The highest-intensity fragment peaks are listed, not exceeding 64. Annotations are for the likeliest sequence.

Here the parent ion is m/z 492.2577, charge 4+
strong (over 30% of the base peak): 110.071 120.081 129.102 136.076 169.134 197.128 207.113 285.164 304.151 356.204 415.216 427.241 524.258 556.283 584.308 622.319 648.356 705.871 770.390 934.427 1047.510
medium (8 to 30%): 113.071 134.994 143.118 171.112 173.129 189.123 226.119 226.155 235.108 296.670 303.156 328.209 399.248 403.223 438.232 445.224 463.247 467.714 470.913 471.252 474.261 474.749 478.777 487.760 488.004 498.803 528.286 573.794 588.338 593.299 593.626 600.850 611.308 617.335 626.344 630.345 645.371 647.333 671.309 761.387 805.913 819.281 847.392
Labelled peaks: y2+ 189.123, y9++ 584.308, y10++ 648.356, y11++ 705.871, y11+++ 470.913, y12++ 770.390, y13++ 805.913, b2+ 285.164, b3+ 356.204, b4+ 427.241, b5+ 556.283, b6+ 671.309, b14+++ 593.299, y2-H2O+ 171.112, y12-H2O++ 761.387, a3+ 328.209, a4+ 399.248, a5+ 528.286, prec-NH3++++ 488.004, Imm-Y 136.076, y11+++ M+1 471.252
Proposed peptide: RQAAEDKSWRVRYMVA (good, 90%)
PTMs: none | Theoretical neutral mass: 1965.0003 Da | Cleavages seen: 7 of 15 | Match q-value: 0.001 | Precursor neutral mass: 1965.002 Da | Order not shown by the fragments: R1-Q2, S8-M14, V15-A16

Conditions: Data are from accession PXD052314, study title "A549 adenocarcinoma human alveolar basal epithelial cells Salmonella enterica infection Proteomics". Species in the dataset: Escherichia coli and Homo sapiens. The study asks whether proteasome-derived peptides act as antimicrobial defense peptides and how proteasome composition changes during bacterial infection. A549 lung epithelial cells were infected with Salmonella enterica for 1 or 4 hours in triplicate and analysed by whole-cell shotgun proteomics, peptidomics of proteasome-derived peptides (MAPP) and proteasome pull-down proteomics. A549 cells infected with Salmonella enterica; MAPP proteasome-peptide isolation, proteasome pull-down and whole-cell extract; trypsin digestion for shotgun; label-free LC-MS/MS on Orbitrap Exploris 480. The sample: strain: A549; material: cells. The spectra come from peptides that were not subjected to protease digestion. Instrument: Orbitrap Exploris 480 (fragmentation by HCD).